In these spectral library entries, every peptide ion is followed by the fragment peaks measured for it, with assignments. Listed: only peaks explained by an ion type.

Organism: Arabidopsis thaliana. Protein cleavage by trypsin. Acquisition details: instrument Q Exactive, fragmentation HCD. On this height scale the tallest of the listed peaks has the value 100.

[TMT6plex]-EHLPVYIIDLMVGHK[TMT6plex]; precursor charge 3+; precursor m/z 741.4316
1) 136.074:28 <imm. Y>
2) 230.170:93 <whole tag>
3) 257.170:15 <y2^2>
4) 285.680:17 <y3^2>
5) 353.706:25 <b4^2>
6) 359.212:18 <b1>
7) 376.276:100 <y1>
8) 403.242:69 <b5^2>
9) 484.774:73 <b6^2>
10) 496.269:33 <b2>
11) 513.332:35 <y2>
12) 541.320:46 <b7^2>
13) 570.357:92 <y3>
14) 597.854:15 <b8^2>
15) 609.355:73 <b3>
16) 655.369:92 <b9^2>
17) 669.427:56 <y4>
18) 701.385:16 <internal PVYIID>
19) 800.469:40 <y5>
20) 805.477:35 <b5>
21) 913.544:19 <y6>
22) 968.539:32 <b6>
23) 1028.569:32 <y7>
24) 1141.645:17 <y8>
Certainty: 0.99

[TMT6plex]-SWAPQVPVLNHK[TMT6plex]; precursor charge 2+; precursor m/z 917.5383
1) 110.070:9 <imm. H>
2) 226.118:12 <internal PQ>
3) 230.170:100 <whole tag>
4) 317.202:24 <b1>
5) 325.188:6 <internal PQV>
6) 376.275:57 <y1>
7) 475.288:10 <a2>
8) 503.283:40 <b2>
9) 513.333:28 <y2>
10) 546.327:13 <a3>
11) 574.318:67 <b3>
12) 627.378:19 <y3>
13) 740.460:14 <y4>
14) 799.432:38 <b5>
15) 870.497:13 <a6>
16) 898.492:38 <b6>
17) 909.027:17 <prec-NH3^2>
18) 919.556:8 <y6-NH3>
19) 936.584:75 <y6>
20) 1035.643:10 <y7>
21) 1260.760:38 <y9>
Certainty: 0.99

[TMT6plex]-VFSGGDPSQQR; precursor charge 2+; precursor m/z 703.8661
1) 158.092:3 <y1-NH3>
2) 175.118:11 <y1>
3) 230.170:37 <whole tag>
4) 286.150:2 <y2-NH3>
5) 301.244:11 <a1>
6) 313.150:2 <internal PSQ>
7) 329.238:17 <b1>
8) 441.210:2 <internal PSQQ>
9) 476.305:6 <b2>
10) 563.337:4 <b3>
11) 597.310:3 <y5-H2O>
12) 598.293:7 <y5-NH3>
13) 615.320:100 <y5>
14) 620.363:2 <b4>
15) 792.408:65 <b6>
16) 844.395:2 <y8>
17) 931.424:4 <y9>
18) 976.493:2 <b8>
19) 1078.493:13 <y10>
20) 1104.547:3 <b9>
Certainty: 0.99